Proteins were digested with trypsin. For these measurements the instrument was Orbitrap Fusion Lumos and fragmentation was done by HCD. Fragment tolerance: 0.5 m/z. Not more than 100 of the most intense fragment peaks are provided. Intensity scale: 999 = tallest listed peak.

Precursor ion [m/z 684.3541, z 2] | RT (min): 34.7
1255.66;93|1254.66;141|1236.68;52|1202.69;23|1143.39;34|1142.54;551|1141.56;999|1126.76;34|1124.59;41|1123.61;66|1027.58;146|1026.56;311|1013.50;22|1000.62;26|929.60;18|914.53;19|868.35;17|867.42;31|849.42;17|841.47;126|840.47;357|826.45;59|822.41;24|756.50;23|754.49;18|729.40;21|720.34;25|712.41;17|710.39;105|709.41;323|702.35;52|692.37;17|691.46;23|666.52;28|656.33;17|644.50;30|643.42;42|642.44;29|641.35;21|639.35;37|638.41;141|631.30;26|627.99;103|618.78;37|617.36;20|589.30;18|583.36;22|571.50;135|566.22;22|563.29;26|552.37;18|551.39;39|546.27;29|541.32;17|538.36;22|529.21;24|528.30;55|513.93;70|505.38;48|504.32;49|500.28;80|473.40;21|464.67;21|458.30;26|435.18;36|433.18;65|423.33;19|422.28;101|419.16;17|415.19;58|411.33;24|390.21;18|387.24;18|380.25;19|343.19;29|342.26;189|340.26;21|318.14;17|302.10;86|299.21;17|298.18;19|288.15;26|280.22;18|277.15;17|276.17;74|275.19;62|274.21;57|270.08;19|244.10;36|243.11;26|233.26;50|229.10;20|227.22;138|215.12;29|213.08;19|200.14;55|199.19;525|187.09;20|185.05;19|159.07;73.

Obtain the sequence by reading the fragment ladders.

Since the precursor at m/z 684.3541 has charge 2+, its neutral mass is 1366.694 Da.

Starting from water plus a proton (19.018), the y series reads from the C-terminus:
y2 275.19: +256.17 = maybe K/Q + K/Q
y3 422.28: +147.09 = F
y4 551.39: +129.11 = E
y5 638.41: +87.02 = S
y6 709.41: +71.00 = A
y7 840.47: +131.06 = M
y8 1026.56: +186.09 = W
y9 1141.56: +115.00 = D
y10 1254.66: +113.10 = L/I
Intact peptide (MH+) less the final y ion: 113.04 = L/I

b ladder (N-terminus first), start = proton (1.007):
b2 227.22: +226.21 = tentatively E + P, or L/I + L/I, order unknown
b3 342.26: +115.04 = D
b4 528.30: +186.04 = W

Result: LLDWMASEF{256.17}, incomplete where a mass is shown. L = Leu or Ile.

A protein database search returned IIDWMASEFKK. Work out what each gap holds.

- KK: calculated 256.190, observed 256.17
Total: 1366.696 Da calculated, 1366.694 Da from the precursor.

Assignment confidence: 99%
Annotation: 159.07 = imm W, 199.19 = a2, 227.22 = b2, 275.19 = y2, 342.26 = b3, 422.28 = y3, 423.33 = y3 isotope, 500.28 = a4, 513.93 = y8^2+, 528.30 = b4, 529.21 = b4 isotope, 551.39 = y4, 552.37 = y4 isotope, 571.50 = y9^2+, 627.99 = y10^2+, 638.41 = y5, 639.35 = y5 isotope, 641.35 = b5-H2O, 691.46 = y6-H2O, 709.41 = y6, 710.39 = y6 isotope, 712.41 = b6-H2O, 822.41 = y7-H2O, 840.47 = y7, 841.47 = y7 isotope, 1026.56 = y8, 1027.58 = y8 isotope, 1123.61 = y9-H2O, 1141.56 = y9, 1142.54 = y9 isotope, 1236.68 = y10-H2O, 1254.66 = y10, 1255.66 = y10 isotope